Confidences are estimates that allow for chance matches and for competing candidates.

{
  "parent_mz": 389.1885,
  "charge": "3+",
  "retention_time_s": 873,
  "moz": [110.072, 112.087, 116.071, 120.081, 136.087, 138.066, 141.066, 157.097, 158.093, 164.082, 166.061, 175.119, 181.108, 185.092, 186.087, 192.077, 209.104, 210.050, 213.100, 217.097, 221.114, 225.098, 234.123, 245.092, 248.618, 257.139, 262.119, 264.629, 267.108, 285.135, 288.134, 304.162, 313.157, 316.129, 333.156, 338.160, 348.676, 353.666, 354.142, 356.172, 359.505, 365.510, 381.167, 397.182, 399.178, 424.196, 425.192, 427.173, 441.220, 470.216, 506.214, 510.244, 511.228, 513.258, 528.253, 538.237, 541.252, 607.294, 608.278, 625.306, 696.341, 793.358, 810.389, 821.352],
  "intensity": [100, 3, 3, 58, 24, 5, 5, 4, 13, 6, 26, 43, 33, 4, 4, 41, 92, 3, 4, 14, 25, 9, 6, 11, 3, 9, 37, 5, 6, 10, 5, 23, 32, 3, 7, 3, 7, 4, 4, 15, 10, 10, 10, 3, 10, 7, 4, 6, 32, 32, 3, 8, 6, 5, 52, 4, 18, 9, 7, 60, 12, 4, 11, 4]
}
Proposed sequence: AHFNAPSHER 99%
Molecular formula: C50H72N18O15
Calculated mass: 1164.5425 Da
Share of listed intensity explained: 81%
Backbone bonds with an ion: 9 of 9
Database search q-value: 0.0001
Measured neutral mass: 1164.544 Da
Labelled peaks:
H immonium	110.072
R-NH3 immonium	112.087
F immonium	120.081
PS-CO internal	157.097
y1-NH3	158.093
y1	175.119
a2	181.108
PS internal	185.092
NA internal	186.087
b2	209.104
y3^2	221.114
SH internal	225.098
FN-CO internal	234.123
HF-CO internal	257.139
FN internal	262.119
y4^2	264.629
HE internal	267.108
HF internal	285.135
y2	304.162
y5^2	313.157
FNA internal	333.156
b3-H2O	338.160
y6^2	348.676
SHE internal	354.142
b3	356.172
y9^3	365.510
y7-NH3^2	397.182
HFN internal	399.178
y3-NH3	424.196
y3	441.220
b4	470.216
y4-H2O	510.244
y4-NH3	511.228
a5	513.258
y4	528.253
b5	541.252
y5-H2O	607.294
y5-NH3	608.278
y5	625.306
y6	696.341
y7-NH3	793.358
y7	810.389

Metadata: The study's record names Caenorhabditis elegans and Homo sapiens. Peptides were produced with trypsin as the protease. MS instrument: Q Exactive HF | fragmentation: HCD.